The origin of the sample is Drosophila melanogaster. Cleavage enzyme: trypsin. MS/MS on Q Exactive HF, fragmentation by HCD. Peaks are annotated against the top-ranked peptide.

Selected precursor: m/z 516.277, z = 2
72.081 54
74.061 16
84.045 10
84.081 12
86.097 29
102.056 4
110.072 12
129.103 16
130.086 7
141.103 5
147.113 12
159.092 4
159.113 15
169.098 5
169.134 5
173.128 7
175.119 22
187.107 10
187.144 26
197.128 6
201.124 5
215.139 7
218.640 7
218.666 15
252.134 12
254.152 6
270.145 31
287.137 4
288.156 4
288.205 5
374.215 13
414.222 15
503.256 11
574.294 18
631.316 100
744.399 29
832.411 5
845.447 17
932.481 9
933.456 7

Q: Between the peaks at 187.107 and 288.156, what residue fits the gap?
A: Gap of 101.049 observed, consistent with residue mass 101.048 for threonine (T).

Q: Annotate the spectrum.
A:
72.081  imm V
74.061  imm T
84.045  imm E-H2O
86.097  imm L/I
102.056  imm E
159.113  a2+
169.098  b2-H2O+
175.119  y1+
187.107  b2+
187.144  TL-CO internal
197.128  TL-H2O internal
215.139  TL internal
270.145  b3-H2O+
288.156  b3+
374.215  y3+
414.222  y8-H2O++
503.256  y4+
574.294  y5+
631.316  y6+
744.399  y7+
845.447  y8+
932.481  y9+

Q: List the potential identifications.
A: VSTLGAEAQR
How sure: 0.99